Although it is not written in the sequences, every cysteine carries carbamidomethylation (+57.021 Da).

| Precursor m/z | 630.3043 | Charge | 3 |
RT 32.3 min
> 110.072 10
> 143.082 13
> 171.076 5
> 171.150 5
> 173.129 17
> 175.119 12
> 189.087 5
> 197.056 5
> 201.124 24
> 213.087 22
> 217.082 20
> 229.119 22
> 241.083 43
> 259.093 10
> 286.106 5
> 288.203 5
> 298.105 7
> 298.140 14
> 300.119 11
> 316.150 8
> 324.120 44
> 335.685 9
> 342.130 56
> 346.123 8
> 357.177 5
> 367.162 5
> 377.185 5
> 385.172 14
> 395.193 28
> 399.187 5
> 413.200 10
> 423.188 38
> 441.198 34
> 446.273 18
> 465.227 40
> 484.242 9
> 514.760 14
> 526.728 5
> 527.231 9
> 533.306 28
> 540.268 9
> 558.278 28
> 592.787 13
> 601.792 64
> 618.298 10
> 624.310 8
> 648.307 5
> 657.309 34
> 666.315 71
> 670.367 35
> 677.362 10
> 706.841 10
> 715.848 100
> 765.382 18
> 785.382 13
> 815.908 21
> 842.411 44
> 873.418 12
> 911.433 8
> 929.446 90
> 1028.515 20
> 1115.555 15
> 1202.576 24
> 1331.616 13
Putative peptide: [Acetyl]-TDTVVESSVSGDHSGTLR
Probability correct: 0.99
Formula: C76H125N23O33; Precursor error: +5.3 ppm; Matched intensity: 79%; Source protein: Rho guanine nucleotide exchange factor 38 (ARHGEF38, Q9NXL2); Residues: 34-51; Neutral mass: 1887.891 Da
Matched peaks:
- 110.07: H immonium
- 173.13: int(TV-CO)
- 175.12: y1
- 189.09: int(DT-CO)
- 201.12: int(TV)
- 217.08: int(DT)
- 229.12: int(VE)
- 241.08: b2-H2O
- 259.09: b2
- 288.20: y2
- 298.14: int(DTV-H2O)
- 316.15: int(DTV)
- 335.69: y6^2+
- 342.13: b3-H2O
- 413.20: y8-NH3^2+
- 441.20: b4-H2O
- 446.27: y4
- 465.23: y9^2+
- 514.76: y10^2+
- 533.31: y5
- 540.27: b5-H2O
- 558.28: b5
- 592.79: y12-H2O^2+
- 601.79: y12^2+
- 657.31: y13-H2O^2+
- 666.32: y13^2+
- 670.37: y6
- 706.84: y14-H2O^2+
- 715.85: y14^2+
- 765.38: y15^2+
- 785.38: y7
- 815.91: y16^2+
- 842.41: y8
- 873.42: y17^2+
- 911.43: y9-H2O
- 929.45: y9
- 1028.52: y10
- 1115.56: y11
- 1202.58: y12
- 1331.62: y13

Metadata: The sample material stems from Homo sapiens. The enzyme used for digestion was trypsin. The method of fragmentation was HCD.